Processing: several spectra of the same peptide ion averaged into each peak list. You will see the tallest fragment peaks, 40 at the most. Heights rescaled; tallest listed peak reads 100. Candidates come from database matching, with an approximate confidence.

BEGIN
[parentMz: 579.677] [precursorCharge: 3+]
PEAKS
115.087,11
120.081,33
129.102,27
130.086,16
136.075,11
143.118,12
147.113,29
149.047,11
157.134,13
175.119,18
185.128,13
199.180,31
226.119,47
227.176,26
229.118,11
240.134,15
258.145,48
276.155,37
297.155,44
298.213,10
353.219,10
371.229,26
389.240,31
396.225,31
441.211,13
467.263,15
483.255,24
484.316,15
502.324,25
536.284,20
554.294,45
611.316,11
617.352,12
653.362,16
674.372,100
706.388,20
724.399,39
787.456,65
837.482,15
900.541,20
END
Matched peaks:
147.113 y1
276.155 y2
389.240 y3
502.324 y4
617.352 y5
674.372 y6
787.456 y7
900.541 y8
258.145 b3
483.255 b5
554.294 b6
653.362 b7
724.399 b8
837.482 b9
129.102 y1-H2O
130.086 y1-NH3
371.229 y3-H2O
484.316 y4-H2O
240.134 b3-H2O
536.284 b6-H2O
706.388 b8-H2O
143.118 a2
157.134 internal-AL-CO
185.128 internal-AL
199.180 internal-LL-CO
226.119 internal-PQ
227.176 internal-LL
229.118 internal-DL
297.155 internal-PQA
298.213 internal-ALL
396.225 internal-PQAV
467.263 internal-PQAVA
Shortlist:
* LGSPQAVALLLGDLLEK - firm, 99%
Modified residues: none
Formula: C79H137N19O24
Calculated monoisotopic mass: 1736.0084 Da
Cleavages seen: 13 of 16
Protein: Uncharacterized protein YjcZ (yjcZ, P39267)
Protein positions: 186-202
Residues whose order the peaks leave open: L1-S3, P4-Q5

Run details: Sample origin: Escherichia coli. Fragmentation technique: HCD.